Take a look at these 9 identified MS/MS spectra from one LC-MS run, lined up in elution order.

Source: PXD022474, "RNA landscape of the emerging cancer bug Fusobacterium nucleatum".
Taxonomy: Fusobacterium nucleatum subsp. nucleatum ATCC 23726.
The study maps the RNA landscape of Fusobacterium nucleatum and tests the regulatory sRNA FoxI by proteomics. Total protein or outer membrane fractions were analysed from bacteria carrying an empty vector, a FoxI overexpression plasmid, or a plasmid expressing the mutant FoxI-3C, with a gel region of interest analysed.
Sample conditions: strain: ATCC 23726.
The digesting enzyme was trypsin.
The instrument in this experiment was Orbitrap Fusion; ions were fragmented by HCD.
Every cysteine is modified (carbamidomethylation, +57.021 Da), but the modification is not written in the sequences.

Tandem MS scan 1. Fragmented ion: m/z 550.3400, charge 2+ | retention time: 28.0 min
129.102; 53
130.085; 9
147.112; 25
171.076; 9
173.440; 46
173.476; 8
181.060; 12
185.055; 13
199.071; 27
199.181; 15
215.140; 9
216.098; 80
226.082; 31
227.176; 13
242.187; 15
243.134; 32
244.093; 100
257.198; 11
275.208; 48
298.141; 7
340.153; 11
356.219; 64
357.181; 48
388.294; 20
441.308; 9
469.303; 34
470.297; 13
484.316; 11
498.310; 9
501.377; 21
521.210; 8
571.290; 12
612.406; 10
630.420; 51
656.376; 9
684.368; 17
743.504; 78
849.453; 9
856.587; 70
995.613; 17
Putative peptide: NELIELIKK - 99%
PTMs: none
Formula: C50H90N12O15
Share of listed intensity explained: 79%
Observed mass: 1098.665 Da
Explained peaks: y1 147.112, y2 275.208, y3 388.294, y4 501.377, y5 630.420, y6 743.504, y7 856.587, b2 244.093, b3 357.181, y1-18 129.102, y1-17 130.085, y2-18 257.198, y5-18 612.406, y8-18^2+ 484.316, b2-18 226.082, b3-17 340.153, a2 216.098, int LI-28 199.181, int EL-28 215.140, int LI 227.176, int IK 242.187, int EL 243.134, int ELI 356.219, int LIEL 469.303

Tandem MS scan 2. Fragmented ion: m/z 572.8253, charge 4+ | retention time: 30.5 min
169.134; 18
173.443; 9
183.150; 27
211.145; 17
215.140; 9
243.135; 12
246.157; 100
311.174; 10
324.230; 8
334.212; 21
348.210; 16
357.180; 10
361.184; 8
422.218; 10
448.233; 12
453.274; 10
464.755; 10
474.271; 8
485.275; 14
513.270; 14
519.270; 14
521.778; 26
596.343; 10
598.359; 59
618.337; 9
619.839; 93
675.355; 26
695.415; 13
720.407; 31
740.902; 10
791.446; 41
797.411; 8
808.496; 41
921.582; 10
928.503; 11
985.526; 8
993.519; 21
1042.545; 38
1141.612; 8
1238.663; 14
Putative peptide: LKEAGVPILEPVGGHAVFLDAR - 99%
PTMs: none
Formula: C105H170N28O29
Share of listed intensity explained: 84%
Observed mass: 2287.272 Da
Explained peaks: y2 246.157, y3 361.184, y4 474.271, y5^2+ 311.174, y6 720.407, y7 791.446, y8 928.503, y8^2+ 464.755, y9 985.526, y10 1042.545, y10^2+ 521.778, y11 1141.612, y12 1238.663, y12^2+ 619.839, y14^2+ 740.902, b6 598.359, b7 695.415, b7^2+ 348.210, b8 808.496, b9 921.582, y13-18^2+ 675.355, int PI-28 183.150, int PI 211.145, int LE-28 215.140, int LE 243.135, int PIL 324.230, int EAGV 357.180, int PVGGH 448.233, int PILE 453.274, int PVGGHA 519.270

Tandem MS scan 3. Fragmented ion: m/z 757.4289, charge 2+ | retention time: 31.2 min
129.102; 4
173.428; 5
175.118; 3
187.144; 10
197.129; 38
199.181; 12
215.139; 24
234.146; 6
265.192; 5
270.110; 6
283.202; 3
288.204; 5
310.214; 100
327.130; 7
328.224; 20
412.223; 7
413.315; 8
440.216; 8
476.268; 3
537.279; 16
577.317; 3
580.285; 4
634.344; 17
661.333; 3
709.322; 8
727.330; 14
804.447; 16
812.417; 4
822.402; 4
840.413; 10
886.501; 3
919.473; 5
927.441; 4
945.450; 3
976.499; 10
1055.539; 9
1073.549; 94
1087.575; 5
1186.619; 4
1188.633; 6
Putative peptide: ITLIPGDGIGTEISK - 99%
PTMs: none
Formula: C67H116N16O23
Share of listed intensity explained: 78%
Observed mass: 1512.843 Da
Explained peaks: y2 234.146, y4 476.268, y5 577.317, y6 634.344, y8 804.447, y9 919.473, y10 976.499, y11 1073.549, y11^2+ 537.279, y12 1186.619, b2 215.139, b3 328.224, y1-18 129.102, y11-18 1055.539, b2-18 197.129, b3-18 310.214, a2 187.144, int PGD 270.110, int PGDG 327.130, int PGDGI 440.216

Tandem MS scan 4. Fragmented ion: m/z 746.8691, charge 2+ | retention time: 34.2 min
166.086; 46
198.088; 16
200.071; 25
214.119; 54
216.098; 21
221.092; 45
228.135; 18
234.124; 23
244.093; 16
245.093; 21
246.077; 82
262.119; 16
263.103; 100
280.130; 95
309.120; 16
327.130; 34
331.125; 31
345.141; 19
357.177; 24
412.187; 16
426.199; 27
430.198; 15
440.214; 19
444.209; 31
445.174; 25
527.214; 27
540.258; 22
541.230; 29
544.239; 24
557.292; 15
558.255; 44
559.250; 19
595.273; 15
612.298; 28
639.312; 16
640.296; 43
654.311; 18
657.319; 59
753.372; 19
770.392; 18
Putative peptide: VNSENIIENTVNF - 99%
PTMs: none
Formula: C64H101N17O24
Share of listed intensity explained: 62%
Observed mass: 1491.724 Da
Explained peaks: y1 166.086, y2 280.130, b2 214.119, b4 430.198, b5 544.239, b6 657.319, b7 770.392, y2-18 262.119, y2-17 263.103, b4-18 412.187, b5-17 527.214, b6-18 639.312, b6-17 640.296, b7-17 753.372, int NT-18 198.088, int NT 216.098, int NI 228.135, int EN 244.093, int ENT-18 327.130, int NSE 331.125, int ENT 345.141, int ENI 357.177, int SENI 444.209

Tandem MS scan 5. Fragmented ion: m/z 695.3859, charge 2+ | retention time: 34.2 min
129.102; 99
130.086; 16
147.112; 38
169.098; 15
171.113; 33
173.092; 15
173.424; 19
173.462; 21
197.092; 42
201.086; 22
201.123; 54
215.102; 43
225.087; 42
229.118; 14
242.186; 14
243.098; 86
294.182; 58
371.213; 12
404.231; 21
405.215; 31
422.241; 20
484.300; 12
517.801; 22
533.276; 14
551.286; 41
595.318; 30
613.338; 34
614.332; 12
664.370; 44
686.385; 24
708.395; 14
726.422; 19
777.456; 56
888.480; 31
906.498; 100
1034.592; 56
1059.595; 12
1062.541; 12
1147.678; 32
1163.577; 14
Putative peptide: (ac)-AEIKELLEQFK - 99%
PTMs: acetylation on the N-terminus
Formula: C64H104N14O20
Share of listed intensity explained: 70%
Observed mass: 1388.757 Da
Explained peaks: y1 147.112, y2 294.182, y3 422.241, y4 551.286, y5 664.370, y6 777.456, y7 906.498, y8 1034.592, y8^2+ 517.801, y9 1147.678, b2 243.098, y1-18 129.102, y1-17 130.086, y3-18 404.231, y3-17 405.215, y4-18 533.276, y7-18 888.480, b2-18 225.087, b6-18 708.395, a2 215.102, precursor-18^2+ 686.385, int IK 242.186

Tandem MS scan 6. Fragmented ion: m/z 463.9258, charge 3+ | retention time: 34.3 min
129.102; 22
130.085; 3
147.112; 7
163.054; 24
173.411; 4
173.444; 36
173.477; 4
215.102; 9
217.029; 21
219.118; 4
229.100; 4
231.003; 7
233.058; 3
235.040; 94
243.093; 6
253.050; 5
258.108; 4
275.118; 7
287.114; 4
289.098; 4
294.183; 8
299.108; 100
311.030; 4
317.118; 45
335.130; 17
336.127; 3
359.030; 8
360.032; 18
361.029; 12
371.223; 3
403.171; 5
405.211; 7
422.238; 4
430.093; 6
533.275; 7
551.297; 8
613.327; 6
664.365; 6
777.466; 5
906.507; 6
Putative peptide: (ac)-AEIKELLEQFK - 90%
PTMs: acetylation on the N-terminus
Formula: C64H104N14O20
Share of listed intensity explained: 18%
Observed mass: 1388.756 Da
Explained peaks: y1 147.112, y2 294.183, y3 422.238, y5 664.365, y6 777.466, y7 906.507, b2 243.093, b5 613.327, y1-18 129.102, y1-17 130.085, y3-17 405.211, y4-18 533.275, a2 215.102

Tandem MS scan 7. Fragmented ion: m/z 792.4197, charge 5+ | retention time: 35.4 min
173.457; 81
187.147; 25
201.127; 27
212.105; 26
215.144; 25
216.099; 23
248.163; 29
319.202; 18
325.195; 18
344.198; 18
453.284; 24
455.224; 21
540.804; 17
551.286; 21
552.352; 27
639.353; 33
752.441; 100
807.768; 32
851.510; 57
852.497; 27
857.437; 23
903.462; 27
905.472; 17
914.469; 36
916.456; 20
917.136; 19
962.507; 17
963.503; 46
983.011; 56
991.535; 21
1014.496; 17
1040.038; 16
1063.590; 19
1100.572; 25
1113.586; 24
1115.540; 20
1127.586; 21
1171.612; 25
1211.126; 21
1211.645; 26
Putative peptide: DAIKPNLVQTLENTPVFIHGGPFANIAHGCNSILATK - 90%
PTMs: only the fixed ones
Formula: C177H281N49O52S
Share of listed intensity explained: 60%
Observed mass: 3957.062 Da
Explained peaks: y2 248.163, y3 319.202, y9 963.503, y10 1100.572, y11 1171.612, y16^2+ 857.437, y18^2+ 914.469, y19^2+ 983.011, y23^2+ 1211.126, y23^3+ 807.768, b6 639.353, b7 752.441, b8 851.510, b10^2+ 540.804, y18-18^2+ 905.472, b10-17 1063.590, int TL-28 187.147, int SI 201.127, int PN 212.105, int TL 215.144, int NT 216.099

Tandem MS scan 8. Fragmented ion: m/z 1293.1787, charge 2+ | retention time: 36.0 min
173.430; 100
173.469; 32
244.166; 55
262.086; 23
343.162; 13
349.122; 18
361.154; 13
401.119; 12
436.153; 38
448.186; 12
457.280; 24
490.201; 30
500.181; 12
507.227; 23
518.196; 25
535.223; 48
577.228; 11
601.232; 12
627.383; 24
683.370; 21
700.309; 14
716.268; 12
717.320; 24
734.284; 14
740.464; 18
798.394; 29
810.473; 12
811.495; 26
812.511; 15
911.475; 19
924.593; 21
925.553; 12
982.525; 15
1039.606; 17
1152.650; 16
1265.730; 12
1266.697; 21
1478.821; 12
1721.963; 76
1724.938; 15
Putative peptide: SSM(ox)NVESIPTGSINLDIALGIGGVPK - 90%
PTMs: oxidation on M3
Formula: C111H189N29O39S
Share of listed intensity explained: 46%
Observed mass: 2584.343 Da
Explained peaks: y2 244.166, y5 457.280, y7 627.383, y8 740.464, y9 811.495, y10 924.593, y11 1039.606, y18 1721.963, b4 436.153, b5 535.223, b5-17 518.196, a5 507.227, int NVE 343.162, int M(ox)NV 361.154, int SM(ox)NV 448.186

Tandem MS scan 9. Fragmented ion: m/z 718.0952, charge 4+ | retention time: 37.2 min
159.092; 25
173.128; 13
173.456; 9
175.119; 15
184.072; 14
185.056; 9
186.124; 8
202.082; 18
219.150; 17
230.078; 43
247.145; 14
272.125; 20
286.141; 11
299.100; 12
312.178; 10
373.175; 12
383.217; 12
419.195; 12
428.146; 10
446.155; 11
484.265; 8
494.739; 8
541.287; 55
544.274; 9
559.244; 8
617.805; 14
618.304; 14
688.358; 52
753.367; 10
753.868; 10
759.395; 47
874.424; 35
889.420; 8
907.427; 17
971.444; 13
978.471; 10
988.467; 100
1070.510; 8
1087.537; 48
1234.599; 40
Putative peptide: NDSELGKYWASLGDVFVNDAFGTAHR - 99%
PTMs: none
Formula: C128H185N35O41
Share of listed intensity explained: 93%
Observed mass: 2868.352 Da
Explained peaks: y1 175.119, y2 312.178, y3 383.217, y4 484.265, y5 541.287, y6 688.358, y7 759.395, y8 874.424, y9 988.467, y9^2+ 494.739, y10 1087.537, y10^2+ 544.274, y11 1234.599, y11^2+ 617.805, y14^2+ 753.367, b2 230.078, b4 446.155, b5 559.244, b8 907.427, y9-17 971.444, y10-17 1070.510, b3-18 299.100, b4-18 428.146, b8-18 889.420, a2 202.082, int GK 186.124, int VF-28 219.150, int VF 247.145, int GDV 272.125, int LGD 286.141, int SLGD 373.175, int GDVF 419.195, immonium W 159.092, y11^2+ iso1 618.304, y14^2+ iso1 753.868